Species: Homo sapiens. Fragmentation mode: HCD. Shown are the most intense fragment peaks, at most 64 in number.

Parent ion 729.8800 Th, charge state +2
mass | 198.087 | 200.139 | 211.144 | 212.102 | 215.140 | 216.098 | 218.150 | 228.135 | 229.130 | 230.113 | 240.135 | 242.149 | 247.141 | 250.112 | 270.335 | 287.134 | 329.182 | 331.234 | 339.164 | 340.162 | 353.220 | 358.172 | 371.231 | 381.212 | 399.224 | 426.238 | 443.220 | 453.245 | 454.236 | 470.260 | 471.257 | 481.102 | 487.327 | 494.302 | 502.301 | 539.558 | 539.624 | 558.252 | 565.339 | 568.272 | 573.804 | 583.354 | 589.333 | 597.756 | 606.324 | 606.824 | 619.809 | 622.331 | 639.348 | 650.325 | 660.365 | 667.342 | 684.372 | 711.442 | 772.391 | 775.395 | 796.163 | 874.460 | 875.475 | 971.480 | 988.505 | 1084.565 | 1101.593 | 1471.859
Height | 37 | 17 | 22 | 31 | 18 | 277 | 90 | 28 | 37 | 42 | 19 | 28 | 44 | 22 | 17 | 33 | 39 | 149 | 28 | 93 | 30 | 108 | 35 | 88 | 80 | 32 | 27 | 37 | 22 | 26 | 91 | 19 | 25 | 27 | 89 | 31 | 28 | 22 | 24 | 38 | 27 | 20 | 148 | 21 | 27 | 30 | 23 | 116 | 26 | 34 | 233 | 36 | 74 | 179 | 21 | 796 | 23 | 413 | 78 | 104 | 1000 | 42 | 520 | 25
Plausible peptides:
  AASQLNVDASGNLAK (99%)
Monoisotopic mass: 1457.7474 Da; Cleavages seen: 10 of 14; Protein match: Methionine adenosyltransferase 2 subunit beta (MAT2B, Q9NZL9); Protein positions: 108-122; Protein's organism: Homo sapiens; Order taken from the database: A1-S3, G11-N12, A14-K15
Annotation:
internal-SQ-H2O: 198.087
y2-H2O: 200.139
b3-H2O: 212.102
internal-SQ: 216.098
y2: 218.150
internal-LN: 228.135
b3: 230.113
internal-QL: 242.149
internal-ASQ: 287.134
internal-SQL: 329.182
y3: 331.234
b4-H2O: 340.162
b4: 358.172
b5-H2O: 453.245
b5-NH3: 454.236
b5: 471.257
y5: 502.301
b6-NH3: 568.272
y6: 589.333
y12-H2O++: 606.324
y12-NH3++: 606.824
y13-NH3++: 650.325
y7: 660.365
b7-NH3: 667.342
b7: 684.372
y8: 775.395
y9: 874.460
y10-NH3: 971.480
y10: 988.505
y11-NH3: 1084.565
y11: 1101.593